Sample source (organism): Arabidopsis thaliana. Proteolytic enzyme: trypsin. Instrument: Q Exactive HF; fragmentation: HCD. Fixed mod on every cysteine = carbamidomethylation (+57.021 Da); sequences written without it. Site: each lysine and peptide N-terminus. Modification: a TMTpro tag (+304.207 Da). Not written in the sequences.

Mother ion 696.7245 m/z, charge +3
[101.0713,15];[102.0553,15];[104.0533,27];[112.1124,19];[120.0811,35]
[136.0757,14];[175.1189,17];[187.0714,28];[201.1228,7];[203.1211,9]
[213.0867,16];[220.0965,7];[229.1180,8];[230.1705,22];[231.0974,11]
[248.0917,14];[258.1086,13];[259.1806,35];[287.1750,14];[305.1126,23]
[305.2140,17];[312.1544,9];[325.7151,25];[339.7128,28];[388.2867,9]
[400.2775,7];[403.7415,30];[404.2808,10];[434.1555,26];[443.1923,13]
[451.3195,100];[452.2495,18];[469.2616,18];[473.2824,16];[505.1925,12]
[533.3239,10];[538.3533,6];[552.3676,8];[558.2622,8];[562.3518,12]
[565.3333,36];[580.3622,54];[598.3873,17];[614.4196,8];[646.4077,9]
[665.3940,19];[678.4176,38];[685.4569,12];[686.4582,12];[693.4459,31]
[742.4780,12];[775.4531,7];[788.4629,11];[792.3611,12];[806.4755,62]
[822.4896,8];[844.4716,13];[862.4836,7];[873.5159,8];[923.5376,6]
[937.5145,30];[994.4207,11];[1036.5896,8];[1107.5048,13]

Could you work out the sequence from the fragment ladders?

Precursor m/z = 696.7245, charge = 3+, neutral mass = 2087.152 Da.

y ions: C-terminus first, starting mass water plus a proton (19.018):
y1 451.3195: +432.3017 = K(+304.21)
y2 580.3622: +129.0427 = E
y3 693.4459: +113.0837 = L/I
y4 822.4896: +129.0437 = E
y5 923.5376: +101.0480 = T
How far from the last y ion to MH+? 1164.62 = an unread stretch

b ladder from the N-terminus, baseline proton = 1.007:
b1 452.2495: +451.2422 = M(+15.99) with the terminal +304.21
b2 565.3333: +113.0838 = L/I
b3 678.4176: +113.0843 = L/I
b4 806.4755: +128.0579 = Q
b5 937.5145: +131.0390 = M
b6 1036.5896: +99.0751 = V

Across the two ladders, b 1036.5896 to the complement of y 923.5376: 129.04 = E

For the matched peptide, M[Oxidation]LIQMVETELEK, the calculated mass is 2087.150 Da. Note that the steps do not separate L from I.

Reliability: 99%
Fragment annotation: 451.3195 y1 | 580.3622 y2 | 693.4459 y3 | 822.4896 y4 | 923.5376 y5 | 452.2495 b1 | 565.3333 b2 | 678.4176 b3 | 806.4755 b4 | 937.5145 b5 | 1036.5896 b6 | 562.3518 y2-H2O | 614.4196 b3-CH4SO | 742.4780 b4-CH4SO | 788.4629 b4-H2O | 873.5159 b5-CH4SO | 101.0713 imm Q | 102.0553 imm E | 104.0533 imm M | 305.2140 cleaved tag